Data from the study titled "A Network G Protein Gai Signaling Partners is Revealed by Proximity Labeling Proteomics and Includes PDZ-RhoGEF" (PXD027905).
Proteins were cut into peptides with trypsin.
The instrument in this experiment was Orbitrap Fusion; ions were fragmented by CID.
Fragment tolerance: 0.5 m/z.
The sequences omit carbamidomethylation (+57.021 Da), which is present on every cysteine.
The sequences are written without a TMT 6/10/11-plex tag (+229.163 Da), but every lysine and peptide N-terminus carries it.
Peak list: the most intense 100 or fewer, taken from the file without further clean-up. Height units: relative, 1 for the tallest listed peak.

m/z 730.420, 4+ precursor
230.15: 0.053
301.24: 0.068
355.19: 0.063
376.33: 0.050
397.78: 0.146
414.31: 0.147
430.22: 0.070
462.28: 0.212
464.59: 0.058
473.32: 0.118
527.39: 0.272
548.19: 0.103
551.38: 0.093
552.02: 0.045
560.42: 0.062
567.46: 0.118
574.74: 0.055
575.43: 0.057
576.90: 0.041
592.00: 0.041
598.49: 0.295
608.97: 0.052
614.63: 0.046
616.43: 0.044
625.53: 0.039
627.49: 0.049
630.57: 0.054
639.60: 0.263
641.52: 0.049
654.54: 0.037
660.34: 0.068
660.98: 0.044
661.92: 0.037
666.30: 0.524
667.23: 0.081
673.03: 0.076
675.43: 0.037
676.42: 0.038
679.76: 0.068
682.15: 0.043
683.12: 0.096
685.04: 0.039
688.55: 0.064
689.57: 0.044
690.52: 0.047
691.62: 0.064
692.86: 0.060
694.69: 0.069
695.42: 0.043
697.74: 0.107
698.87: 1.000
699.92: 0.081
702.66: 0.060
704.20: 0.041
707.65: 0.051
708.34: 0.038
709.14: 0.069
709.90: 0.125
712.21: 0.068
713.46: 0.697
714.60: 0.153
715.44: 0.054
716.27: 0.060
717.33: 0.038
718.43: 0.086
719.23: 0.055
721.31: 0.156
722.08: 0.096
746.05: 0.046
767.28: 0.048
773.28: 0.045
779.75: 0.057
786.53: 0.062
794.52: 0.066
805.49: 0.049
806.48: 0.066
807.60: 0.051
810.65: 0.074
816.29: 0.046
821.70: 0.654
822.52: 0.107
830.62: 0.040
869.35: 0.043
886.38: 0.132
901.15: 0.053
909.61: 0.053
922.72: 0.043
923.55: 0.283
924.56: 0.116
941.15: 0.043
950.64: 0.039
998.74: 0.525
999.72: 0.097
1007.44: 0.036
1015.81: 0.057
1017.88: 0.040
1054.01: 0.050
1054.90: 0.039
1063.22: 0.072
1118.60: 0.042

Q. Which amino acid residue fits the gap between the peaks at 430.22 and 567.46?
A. Here the gap is 137.24, a match for histidine (H) with its residue mass of 137.06.

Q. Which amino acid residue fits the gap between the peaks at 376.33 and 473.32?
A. A difference of 96.99 is observed; it matches proline (P), residue mass 97.05.

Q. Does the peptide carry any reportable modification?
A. Modifications to report: none.

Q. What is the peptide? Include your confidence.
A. SIHVQEPQEPSLQDASLKPK, 99%

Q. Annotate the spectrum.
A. 376.33 = y1; 397.78 = b5²⁺; 430.22 = b2; 462.28 = b6²⁺; 473.32 = y2; 548.19 = y11³⁺; 551.38 = y6²⁺; 567.46 = b3; 639.60 = b9²⁺; 666.30 = b4 or y14³⁺; 794.52 = b5; 821.70 = y11²⁺; 830.62 = y3; 886.38 = y12²⁺; 923.55 = b6; 924.56 = b6 iso1; 998.74 = y14²⁺